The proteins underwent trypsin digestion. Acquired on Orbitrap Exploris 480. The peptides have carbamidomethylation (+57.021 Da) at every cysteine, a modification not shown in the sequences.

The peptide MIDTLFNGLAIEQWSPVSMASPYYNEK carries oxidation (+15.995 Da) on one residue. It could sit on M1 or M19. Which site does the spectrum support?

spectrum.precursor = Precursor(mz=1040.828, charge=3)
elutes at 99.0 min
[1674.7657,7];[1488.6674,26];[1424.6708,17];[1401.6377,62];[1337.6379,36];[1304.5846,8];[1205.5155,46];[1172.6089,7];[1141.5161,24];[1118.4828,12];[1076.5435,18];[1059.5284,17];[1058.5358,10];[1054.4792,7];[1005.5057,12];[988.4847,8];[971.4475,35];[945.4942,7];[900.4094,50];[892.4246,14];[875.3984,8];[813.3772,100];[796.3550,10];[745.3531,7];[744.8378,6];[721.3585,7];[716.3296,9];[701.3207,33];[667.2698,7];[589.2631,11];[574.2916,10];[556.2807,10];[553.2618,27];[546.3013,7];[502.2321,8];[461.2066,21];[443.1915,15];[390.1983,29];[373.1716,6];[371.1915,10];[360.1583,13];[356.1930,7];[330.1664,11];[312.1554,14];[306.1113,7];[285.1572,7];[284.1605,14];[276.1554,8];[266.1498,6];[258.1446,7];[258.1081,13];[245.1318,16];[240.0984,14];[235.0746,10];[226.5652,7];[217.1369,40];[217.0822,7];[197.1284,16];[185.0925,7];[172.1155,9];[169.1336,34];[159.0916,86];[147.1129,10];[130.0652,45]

y12(2+) at 701.3207, y10 at 1205.5155 and y12 at 1401.6377 can be matched with the modification on M19, but not with it on M1. Site: M19. Peptide: MIDTLFNGLAIEQWSPVSM[Oxidation]ASPYYNEK.

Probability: 99%
Assignments:
m/z 813.3772: y6
m/z 159.0916: immonium W
m/z 1401.6377: y12
m/z 900.4094: y7
m/z 1205.5155: y10
m/z 217.1369: a2
m/z 1337.6379: y12-CH4SO
m/z 971.4475: y8
m/z 169.1336: int(PV-CO)
m/z 701.3207: y12(2+)
m/z 390.1983: y3
m/z 553.2618: y4
m/z 1488.6674: y13
m/z 1141.5161: y10-CH4SO
m/z 461.2066: b4
m/z 1076.5435: b10
m/z 1424.6708: y13-CH4SO
m/z 245.1318: b2
m/z 197.1284: int(PV)
m/z 443.1915: b4-H2O
m/z 284.1605: int(SPV)
m/z 240.0984: int(EQ-H2O)
m/z 892.4246: b8
m/z 312.1554: int(IDT-H2O)
m/z 258.1081: int(EQ)
m/z 360.1583: b3
m/z 1118.4828: y9
m/z 1005.5057: b9
m/z 589.2631: int(PVSM[Oxidation]AS)
m/z 330.1664: int(IDT)
m/z 1058.5358: b10-H2O
m/z 147.1129: y1
m/z 574.2916: b5
m/z 556.2807: b5-H2O
m/z 235.0746: int(SM[Oxidation])
m/z 371.1915: int(IEQ)
m/z 796.3550: y6-NH3
m/z 716.3296: y5
m/z 875.3984: b8-NH3
m/z 276.1554: y2
m/z 502.2321: int(PVSM[Oxidation]A)
m/z 988.4847: b9-NH3
m/z 1304.5846: y11
m/z 356.1930: int(NGLA)
m/z 185.0925: int(SP)
m/z 1054.4792: y9-CH4SO
m/z 667.2698: int(PYYNE)
m/z 721.3585: b6
m/z 258.1446: y2-H2O
m/z 1172.6089: b11-NH3
m/z 306.1113: int(SM[Oxidation]A)
m/z 285.1572: int(NGL)
m/z 217.0822: int(DT)
m/z 373.1716: y3-NH3
m/z 266.1498: int(SPV-H2O)
m/z 744.8378: y13(2+)